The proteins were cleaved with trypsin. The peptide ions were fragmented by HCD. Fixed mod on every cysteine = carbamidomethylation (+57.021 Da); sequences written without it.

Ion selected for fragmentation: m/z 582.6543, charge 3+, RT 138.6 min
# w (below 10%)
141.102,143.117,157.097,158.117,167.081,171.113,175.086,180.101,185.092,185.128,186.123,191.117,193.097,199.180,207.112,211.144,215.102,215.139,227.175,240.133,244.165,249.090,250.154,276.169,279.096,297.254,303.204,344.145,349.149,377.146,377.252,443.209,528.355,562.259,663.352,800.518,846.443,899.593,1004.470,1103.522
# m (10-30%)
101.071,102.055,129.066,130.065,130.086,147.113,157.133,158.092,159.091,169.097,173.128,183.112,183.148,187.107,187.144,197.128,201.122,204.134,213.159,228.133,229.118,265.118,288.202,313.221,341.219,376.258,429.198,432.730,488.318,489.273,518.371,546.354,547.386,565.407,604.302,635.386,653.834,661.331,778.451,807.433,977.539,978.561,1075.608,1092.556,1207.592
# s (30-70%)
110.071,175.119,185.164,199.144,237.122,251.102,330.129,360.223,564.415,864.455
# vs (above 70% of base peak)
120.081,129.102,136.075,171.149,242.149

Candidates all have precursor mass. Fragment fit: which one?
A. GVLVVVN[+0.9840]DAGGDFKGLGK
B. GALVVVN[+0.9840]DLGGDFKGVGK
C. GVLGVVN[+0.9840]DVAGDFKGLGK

The answer is B.

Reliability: 0.99
Peak annotations: 147.113 (y1), 204.134 (y2), 303.204 (y3), 360.223 (y4), 488.318 (y5), 635.386 (y6), 807.433 (y8), 864.455 (y9), 432.730 (y9^2), 977.539 (y10), 489.273 (y10^2), 1092.556 (y11), 1207.592 (y12), 604.302 (y12^2), 653.834 (y13^2), 129.066 (b2), 242.149 (b3), 341.219 (b4), 129.102 (y1-H2O), 130.086 (y1-NH3), 186.123 (y2-H2O), 187.107 (y2-NH3), 846.443 (y9-H2O), 101.071 (a2), 313.221 (a4), 228.133 (internal LGG), 330.129 (internal VN[+0.9840]D), 344.145 (internal N[+0.9840]DL), 377.146 (internal GGDF), 429.198 (internal VVN[+0.9840]D), 443.209 (internal VN[+0.9840]DL), 120.081 (imm. F)